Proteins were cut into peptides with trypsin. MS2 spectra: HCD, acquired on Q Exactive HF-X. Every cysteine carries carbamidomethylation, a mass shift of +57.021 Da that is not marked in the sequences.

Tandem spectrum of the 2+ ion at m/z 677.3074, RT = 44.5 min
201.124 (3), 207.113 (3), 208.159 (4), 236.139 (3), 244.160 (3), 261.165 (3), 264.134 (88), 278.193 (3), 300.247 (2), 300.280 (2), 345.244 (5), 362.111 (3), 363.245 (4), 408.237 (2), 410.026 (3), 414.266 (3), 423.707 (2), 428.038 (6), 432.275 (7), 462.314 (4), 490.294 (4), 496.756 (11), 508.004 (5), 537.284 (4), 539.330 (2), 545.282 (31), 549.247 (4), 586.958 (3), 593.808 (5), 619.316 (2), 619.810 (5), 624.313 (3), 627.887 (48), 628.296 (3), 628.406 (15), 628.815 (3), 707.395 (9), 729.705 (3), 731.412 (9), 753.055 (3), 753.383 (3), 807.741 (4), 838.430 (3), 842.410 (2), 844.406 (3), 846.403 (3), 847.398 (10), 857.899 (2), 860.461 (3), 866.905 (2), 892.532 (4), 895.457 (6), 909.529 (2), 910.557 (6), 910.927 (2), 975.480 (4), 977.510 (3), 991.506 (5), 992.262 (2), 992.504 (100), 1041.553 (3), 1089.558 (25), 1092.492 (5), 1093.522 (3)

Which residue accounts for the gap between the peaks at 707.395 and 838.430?
The gap comes to 131.035. The residue that fits is methionine (M), residue mass 131.040.

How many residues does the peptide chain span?
Residues: 12.

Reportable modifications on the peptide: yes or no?
Yes, the peptide has phosphorylation on S1 and a heavy SILAC label on R12.

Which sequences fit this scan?
S(+79.97)PPPGMGLNQNR(+6.02) [very strong]

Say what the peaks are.
- 264.134: b3-H3PO4
- 362.111: b3
- 496.756: y9++
- 537.284: y4
- 545.282: y10++
- 549.247: b6-H3PO4
- 593.808: y11++
- 707.395: y6
- 838.430: y7
- 895.457: y8
- 975.480: y9-NH3
- 992.504: y9
- 1089.558: y10